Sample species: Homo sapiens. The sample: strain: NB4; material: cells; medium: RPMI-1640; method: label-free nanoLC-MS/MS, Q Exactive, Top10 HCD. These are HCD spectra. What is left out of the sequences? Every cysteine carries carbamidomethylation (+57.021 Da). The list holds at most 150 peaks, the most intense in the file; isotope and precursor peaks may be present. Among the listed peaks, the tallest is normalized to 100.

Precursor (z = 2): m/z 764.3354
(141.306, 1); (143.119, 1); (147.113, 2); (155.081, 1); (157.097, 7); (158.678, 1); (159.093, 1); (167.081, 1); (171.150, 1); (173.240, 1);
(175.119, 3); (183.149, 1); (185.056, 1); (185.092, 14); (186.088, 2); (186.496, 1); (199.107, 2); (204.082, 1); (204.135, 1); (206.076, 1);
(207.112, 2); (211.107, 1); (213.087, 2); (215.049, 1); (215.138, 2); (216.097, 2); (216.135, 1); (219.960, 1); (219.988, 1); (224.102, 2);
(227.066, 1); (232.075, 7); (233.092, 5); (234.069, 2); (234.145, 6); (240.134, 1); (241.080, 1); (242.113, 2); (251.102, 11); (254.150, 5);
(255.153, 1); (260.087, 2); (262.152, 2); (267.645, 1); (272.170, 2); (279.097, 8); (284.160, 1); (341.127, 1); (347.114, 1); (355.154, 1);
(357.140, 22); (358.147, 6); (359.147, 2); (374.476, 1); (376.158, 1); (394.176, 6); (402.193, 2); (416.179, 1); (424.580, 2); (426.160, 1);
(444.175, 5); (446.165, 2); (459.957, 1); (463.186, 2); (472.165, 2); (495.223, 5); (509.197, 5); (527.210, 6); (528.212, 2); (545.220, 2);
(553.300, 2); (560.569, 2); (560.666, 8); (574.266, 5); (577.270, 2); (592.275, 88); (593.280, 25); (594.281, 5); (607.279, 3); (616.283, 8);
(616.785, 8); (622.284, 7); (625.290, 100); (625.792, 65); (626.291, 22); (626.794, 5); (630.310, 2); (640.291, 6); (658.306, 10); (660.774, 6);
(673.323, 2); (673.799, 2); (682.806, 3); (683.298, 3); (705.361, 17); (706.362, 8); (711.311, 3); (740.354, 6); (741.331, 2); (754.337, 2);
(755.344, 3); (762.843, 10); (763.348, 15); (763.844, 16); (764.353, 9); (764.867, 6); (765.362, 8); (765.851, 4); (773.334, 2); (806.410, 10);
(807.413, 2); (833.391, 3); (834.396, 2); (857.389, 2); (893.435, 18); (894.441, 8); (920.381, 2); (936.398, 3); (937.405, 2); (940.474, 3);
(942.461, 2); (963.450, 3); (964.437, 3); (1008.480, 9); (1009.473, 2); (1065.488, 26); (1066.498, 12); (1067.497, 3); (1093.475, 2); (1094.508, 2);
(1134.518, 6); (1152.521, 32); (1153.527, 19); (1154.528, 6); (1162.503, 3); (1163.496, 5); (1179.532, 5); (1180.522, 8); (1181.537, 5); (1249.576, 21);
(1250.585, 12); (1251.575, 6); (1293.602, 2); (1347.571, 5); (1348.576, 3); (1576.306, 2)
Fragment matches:
147.11 y1 +K
234.15 y2 +S
394.18 y3 +C
495.22 y4 +T
592.28 y5 +P
705.36 y6 +L
806.41 y7 +T
893.44 y8 +S
1008.48 y9 +D
1065.49 y10 +G
1152.52 y11 +S
1249.58 y12 +P
625.29 y12^2
682.81 y13^2 +D
279.10 b2 +YD
463.19 b4 +PS
936.40 b9
216.14 y2-H2O
574.27 y5-H2O
616.28 y12-H2O^2
1347.57 y13-NH3
673.80 y13-H2O^2
251.10 a2
157.10 int(PS-CO)
167.08 int(PS-H2O)
185.09 int(PS)
199.11 int(PT)
213.09 int(DP)
215.14 int(TL)
224.10 int(PSG-H2O)
242.11 int(PSG)
260.09 int(SGD)
357.14 int(DPSG)
444.18 int(PSGDS)
545.22 int(PSGDST)
358.15 int(DPSG) iso1
359.15 int(DPSG) iso2
593.28 y5 iso1
594.28 y5 iso2
616.79 y12-H2O^2 iso1
625.79 y12^2 iso1
626.29 y12^2 iso2
626.79 y12^2 iso3
706.36 y6 iso1
807.41 y7 iso1
894.44 y8 iso1
937.41 b9 iso1
1066.50 y10 iso1
1067.50 y10 iso2
1153.53 y11 iso1
1154.53 y11 iso2
1250.59 y12 iso1
1348.58 y13-NH3 iso1
Plausible peptides: {"YDPSGDSTLPTCSK": 0.99}
Precursor mass error: +0.2 ppm; Share of listed intensity explained: 70%; From protein: Nucleolar protein 58 (NOP58, Q9Y2X3); Taxon: Homo sapiens; Stretches of unproven order: none